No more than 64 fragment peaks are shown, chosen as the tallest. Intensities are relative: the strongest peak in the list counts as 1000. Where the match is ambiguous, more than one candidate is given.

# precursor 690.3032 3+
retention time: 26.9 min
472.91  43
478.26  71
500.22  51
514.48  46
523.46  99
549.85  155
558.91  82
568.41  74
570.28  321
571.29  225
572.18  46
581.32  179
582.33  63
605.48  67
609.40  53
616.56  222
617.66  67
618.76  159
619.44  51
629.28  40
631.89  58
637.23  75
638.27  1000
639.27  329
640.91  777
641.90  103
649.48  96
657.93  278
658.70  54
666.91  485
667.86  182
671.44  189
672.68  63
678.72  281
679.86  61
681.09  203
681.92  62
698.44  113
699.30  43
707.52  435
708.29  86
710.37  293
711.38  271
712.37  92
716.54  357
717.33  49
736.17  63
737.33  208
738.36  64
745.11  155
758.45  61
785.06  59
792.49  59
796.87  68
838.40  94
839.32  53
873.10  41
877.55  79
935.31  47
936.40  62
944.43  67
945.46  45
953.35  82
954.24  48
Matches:
1. AGNEKEEGETADTVGCCSLR 0.90
Source protein: DNA topoisomerase 1 (TOP1, P11387)
Protein positions: 489-508
Taxon: Homo sapiens
Identified fragments: 478.26 = y4 | 500.22 = b5 | 523.46 = b10^2 | 549.85 = b11-H2O^2 | 558.91 = b11^2 | 581.32 = y5 | 582.33 = y5 iso1 | 616.56 = b12^2 | 629.28 = b6 | 638.27 = y6 | 639.27 = y6 iso1 | 657.93 = b13-H2O^2 | 666.91 = b13^2 or y19^3 | 707.52 = b14-H2O^2 | 716.54 = b14^2 | 737.33 = y7 | 738.36 = y7 iso1 | 745.11 = b15^2 | 758.45 = b7 | 838.40 = y8 | 839.32 = y8 iso1 | 944.43 = b9 | 945.46 = b9 iso1 | 953.35 = y9 | 954.24 = y9 iso1

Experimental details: The sample was taken from Homo sapiens. Protease for the digest: trypsin. Note that fragmentation was by CID. Fragments were measured at unit resolution, so match them within 0.5 m/z.